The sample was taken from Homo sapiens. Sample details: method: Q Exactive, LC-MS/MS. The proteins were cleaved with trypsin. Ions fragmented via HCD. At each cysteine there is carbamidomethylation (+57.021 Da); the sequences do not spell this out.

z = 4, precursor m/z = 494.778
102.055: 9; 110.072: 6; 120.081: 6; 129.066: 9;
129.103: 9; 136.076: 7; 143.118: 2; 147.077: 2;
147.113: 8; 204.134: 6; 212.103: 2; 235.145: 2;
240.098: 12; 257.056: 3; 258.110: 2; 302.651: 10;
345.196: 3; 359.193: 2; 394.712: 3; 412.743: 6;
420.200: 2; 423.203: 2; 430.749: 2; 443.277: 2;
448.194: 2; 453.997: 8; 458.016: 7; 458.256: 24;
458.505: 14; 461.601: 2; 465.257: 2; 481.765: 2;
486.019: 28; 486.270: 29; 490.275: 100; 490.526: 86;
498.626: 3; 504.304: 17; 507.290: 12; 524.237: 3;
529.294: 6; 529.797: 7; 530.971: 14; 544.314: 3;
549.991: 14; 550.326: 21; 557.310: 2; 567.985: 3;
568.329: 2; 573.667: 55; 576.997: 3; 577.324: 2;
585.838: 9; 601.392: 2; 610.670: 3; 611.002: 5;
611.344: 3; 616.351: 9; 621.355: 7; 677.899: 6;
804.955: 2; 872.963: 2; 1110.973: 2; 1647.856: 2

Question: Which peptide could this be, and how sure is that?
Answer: EQAHRIALNLREQGRGK, 0.99

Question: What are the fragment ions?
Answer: 490.275 precursor-H2O^4; 490.526 precursor-NH3^4; 573.667 y(15)^3; 550.326 y(14)^3 13C; 504.304 y(13)^3; 549.991 y(14)^3; 240.098 b(2)-H2O; 302.651 b(5)-H2O^2; 585.838 y(10)^2; 102.055 a(1); 616.351 y(16)^3; 129.103 y(1)-H2O; 147.113 y(1); 621.355 y(11)^2; 529.797 y(9)^2 13C; 677.899 y(12)^2; 529.294 y(9)^2; 412.743 y(14)^4; 204.134 y(2); 110.072 imm. H; 611.002 b(16)^3 13C; 394.712 b(7)-H2O^2; 345.196 b(9)^3; 610.670 b(16)^3; 258.110 b(2); 448.194 b(4)-H2O; 577.324 y(10)-NH3^2; 359.193 b(6)-H2O^2